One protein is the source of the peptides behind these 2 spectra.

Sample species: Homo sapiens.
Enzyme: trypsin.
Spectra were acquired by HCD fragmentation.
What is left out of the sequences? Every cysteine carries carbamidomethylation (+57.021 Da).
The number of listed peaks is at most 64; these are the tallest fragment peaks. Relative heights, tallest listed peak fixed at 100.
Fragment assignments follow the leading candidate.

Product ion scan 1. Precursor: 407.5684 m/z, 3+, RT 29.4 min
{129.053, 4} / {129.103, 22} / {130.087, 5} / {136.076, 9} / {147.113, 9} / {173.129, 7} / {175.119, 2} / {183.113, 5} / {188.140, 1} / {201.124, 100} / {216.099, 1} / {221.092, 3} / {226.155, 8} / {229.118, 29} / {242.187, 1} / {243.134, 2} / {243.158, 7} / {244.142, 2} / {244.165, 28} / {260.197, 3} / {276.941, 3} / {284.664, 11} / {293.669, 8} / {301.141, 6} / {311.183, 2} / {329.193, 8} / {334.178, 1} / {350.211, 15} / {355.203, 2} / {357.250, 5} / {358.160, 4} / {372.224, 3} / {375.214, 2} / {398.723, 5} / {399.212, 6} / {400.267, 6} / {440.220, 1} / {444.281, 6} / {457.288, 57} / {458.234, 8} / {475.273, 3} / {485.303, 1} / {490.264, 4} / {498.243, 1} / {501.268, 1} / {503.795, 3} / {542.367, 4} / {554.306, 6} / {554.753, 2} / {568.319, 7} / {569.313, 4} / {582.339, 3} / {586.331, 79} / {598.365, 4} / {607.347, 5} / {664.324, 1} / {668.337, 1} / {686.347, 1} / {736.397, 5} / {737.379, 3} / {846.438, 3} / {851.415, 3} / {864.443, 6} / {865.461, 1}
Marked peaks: y1 147.113 | y2 244.165 | y3 357.250 | y4 444.281 | y5 607.347 | y7 851.415 | y8(2+) 490.264 | y9(2+) 554.306 | b2 242.187 | b4 485.303 | b4(2+) 243.158 | b7 864.443 | y1-18 129.103 | y1-17 130.087 | y2-18 226.155 | b7-18 846.438 | Imm-Y 136.076
Best candidate: IKKN[Deamidated]EYSIPK
Certainty: confident

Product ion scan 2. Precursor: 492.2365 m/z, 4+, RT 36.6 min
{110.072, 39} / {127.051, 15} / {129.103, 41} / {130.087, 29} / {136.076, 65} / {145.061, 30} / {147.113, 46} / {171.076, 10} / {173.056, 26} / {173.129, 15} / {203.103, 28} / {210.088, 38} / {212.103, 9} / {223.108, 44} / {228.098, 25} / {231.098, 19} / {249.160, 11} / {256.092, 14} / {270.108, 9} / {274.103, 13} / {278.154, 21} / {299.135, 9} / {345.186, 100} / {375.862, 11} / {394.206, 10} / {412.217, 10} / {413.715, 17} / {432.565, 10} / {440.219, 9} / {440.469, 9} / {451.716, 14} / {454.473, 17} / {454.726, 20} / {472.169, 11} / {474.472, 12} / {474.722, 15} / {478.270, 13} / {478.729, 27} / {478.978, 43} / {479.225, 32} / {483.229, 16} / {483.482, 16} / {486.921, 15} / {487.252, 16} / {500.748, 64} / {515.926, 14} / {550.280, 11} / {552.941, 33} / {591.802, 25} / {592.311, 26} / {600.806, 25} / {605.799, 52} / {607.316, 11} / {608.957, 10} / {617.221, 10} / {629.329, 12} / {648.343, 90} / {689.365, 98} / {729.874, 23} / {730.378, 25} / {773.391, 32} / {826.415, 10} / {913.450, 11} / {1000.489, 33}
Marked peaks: y1 147.113 | y2 278.154 | y4 478.270 | y5 592.311 | y6 689.365 | y6(2+) 345.186 | y7(2+) 413.715 | y8 913.450 | y9 1000.489 | y9(2+) 500.748 | y10(2+) 550.280 | y11(2+) 600.806 | b2 173.056 | b3 274.103 | y1-18 129.103 | y1-17 130.087 | y11-18(2+) 591.802 | y12-18(2+) 648.343 | y13-18(2+) 729.874 | y14-18(2+) 773.391 | b3-18 256.092 | b5-18 472.169 | a2 145.061 | internal TE-28 203.103 | internal PN 212.103 | internal TE 231.098 | internal PNS 299.135 | internal PNSL 412.217 | Imm-H 110.072 | Imm-Y 136.076 | y13-18(2+) isotope 730.378
Best candidate: DGTESYLTVSSHPNSLMK
Certainty: confident

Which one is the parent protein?
Serine/threonine-protein kinase PLK1 (PLK1, P53350).

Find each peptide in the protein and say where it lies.
IKKNEYSIPK (263-272), DGTESYLTVSSHPNSLMK (457-474).

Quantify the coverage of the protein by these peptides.
5% (28 of 603 residues).